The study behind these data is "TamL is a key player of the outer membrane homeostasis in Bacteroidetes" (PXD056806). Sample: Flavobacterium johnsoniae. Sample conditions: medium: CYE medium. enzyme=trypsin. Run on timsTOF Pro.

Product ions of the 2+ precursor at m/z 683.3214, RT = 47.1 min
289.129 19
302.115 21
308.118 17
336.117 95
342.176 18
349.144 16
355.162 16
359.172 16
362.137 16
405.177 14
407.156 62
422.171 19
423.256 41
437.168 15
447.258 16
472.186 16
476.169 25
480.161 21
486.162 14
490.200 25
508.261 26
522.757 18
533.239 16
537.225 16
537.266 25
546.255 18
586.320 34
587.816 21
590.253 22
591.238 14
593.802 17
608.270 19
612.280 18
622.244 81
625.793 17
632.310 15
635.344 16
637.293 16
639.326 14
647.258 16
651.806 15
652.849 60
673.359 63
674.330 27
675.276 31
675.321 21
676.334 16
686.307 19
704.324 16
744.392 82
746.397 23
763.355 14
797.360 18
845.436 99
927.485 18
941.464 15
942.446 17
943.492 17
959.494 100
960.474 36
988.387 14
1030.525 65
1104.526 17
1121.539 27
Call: N(deam)GYANTASYLYK (98%)
Mods: deamidation on N1; Chemical formula: C62H88N14O21; Explained intensity: 44%; Source protein: Ferritin (SAMN05444388_109126, A0A1M5S586); Protein positions: 43-54; Species: Flavobacterium johnsoniae; Precursor neutral mass: 1364.628 Da
Fragment matches:
b3 336.117
b4 407.156
y3 423.256
y4 586.320
b6 622.244
y5 673.359
b7-H2O 675.276
y6 744.392
y7 845.436
y8-H2O 941.464
y8-NH3 942.446
y8 959.494
y9 1030.525